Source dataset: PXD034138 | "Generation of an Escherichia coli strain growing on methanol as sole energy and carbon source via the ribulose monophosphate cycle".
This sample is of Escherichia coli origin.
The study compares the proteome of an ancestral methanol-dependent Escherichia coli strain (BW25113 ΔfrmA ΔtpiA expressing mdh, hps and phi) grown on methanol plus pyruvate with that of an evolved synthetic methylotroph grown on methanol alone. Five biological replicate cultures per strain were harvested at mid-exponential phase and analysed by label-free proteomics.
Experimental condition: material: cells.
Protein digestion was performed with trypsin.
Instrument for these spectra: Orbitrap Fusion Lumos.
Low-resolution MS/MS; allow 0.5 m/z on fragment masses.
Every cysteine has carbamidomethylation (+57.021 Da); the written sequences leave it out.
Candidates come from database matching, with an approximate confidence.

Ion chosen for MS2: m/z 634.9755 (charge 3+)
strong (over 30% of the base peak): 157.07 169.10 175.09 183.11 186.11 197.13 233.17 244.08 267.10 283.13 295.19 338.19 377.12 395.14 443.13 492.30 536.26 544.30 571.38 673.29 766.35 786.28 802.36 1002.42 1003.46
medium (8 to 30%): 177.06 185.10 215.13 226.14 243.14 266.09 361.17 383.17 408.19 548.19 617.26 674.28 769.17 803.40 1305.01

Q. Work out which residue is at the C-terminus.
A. Arginine, written R.

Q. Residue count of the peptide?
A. Residue count: 16.

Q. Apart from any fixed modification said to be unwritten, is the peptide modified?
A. No modifications to list.

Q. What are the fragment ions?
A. 175.09 [y1]; 443.13 [y3]; 544.30 [y4]; 673.29 [y5]; 786.28 [y6]; 1002.42 [y8]; 267.10 [b2]; 395.14 [b3]; 492.30 [b4]; 295.19 [b5²⁺]; 802.36 [b7]; 157.07 [y1-H2O]; 377.12 [b3-H2O]; 803.40 [b7+i]; 1003.46 [y8+i]

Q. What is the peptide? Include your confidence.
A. HEQPPVNVSELETMHR (0.99)

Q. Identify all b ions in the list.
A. b2, b3, b4, b5 and b7.

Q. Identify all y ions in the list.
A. y1, y3, y4, y5, y6 and y8.

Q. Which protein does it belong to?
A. Periplasmic protein CpxP (cpxP, P0AE85), residues 68 to 83.